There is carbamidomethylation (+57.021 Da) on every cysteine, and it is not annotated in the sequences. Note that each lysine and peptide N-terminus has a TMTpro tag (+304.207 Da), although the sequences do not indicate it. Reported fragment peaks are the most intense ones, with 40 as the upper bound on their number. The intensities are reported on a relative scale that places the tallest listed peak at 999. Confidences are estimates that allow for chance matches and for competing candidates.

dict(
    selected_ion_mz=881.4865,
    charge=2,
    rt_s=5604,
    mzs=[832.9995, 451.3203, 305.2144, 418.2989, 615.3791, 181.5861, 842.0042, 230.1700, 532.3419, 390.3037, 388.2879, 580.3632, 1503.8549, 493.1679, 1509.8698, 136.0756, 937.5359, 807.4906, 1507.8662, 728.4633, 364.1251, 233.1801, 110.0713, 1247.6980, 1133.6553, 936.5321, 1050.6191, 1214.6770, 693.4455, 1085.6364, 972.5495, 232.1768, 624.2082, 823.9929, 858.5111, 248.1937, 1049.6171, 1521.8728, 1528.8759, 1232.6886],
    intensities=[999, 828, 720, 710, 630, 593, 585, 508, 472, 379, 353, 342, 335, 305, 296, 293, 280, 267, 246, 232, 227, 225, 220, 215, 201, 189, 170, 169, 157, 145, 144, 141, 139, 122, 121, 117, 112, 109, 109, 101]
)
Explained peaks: {"intact tag": 305.21, "a1+": 390.30, "b1+": 418.30, "y1+": 451.32, "b2+": 532.34, "y2+": 580.36, "b3-H3PO4+": 615.38, "y3+": 693.45, "b4-H3PO4+": 728.46, "y4+": 807.49, "y5+": 936.53, "y6+": 1049.62}
Peptide: INT[Phospho]IENLEK
Confidence: 99%
Not ruled out: none in contention
PTMs: phosphorylation on T3; Molecular formula: C62[13C]14H131N14[15N]4O26P; Calculated monoisotopic mass: 1760.9571 Da; Cleavages seen: 8 of 8; Protein: Autophagy-related protein 23, putative (PF3D7_1126700, Q8II97)

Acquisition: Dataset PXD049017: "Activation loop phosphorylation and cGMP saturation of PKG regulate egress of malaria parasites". Organism: Plasmodium falciparum 3D7. Experimental condition: strain: 3D7; material: schizonts; treatment: compound 2 for 2 h then washout for 15 min; extract: phosphopeptides (SMOAC TiO2 and Fe-NTA), high pH reversed-phase fraction; tmt mix: PKG-GFP control, pkg T695A and pkg T695E lines (rapamycin treated), 3 biological x 2 technical replicates; fraction: 4. The protein sample was treated with trypsin for digestion. The fragmentation method was HCD, and the measurements were made on Orbitrap Eclipse.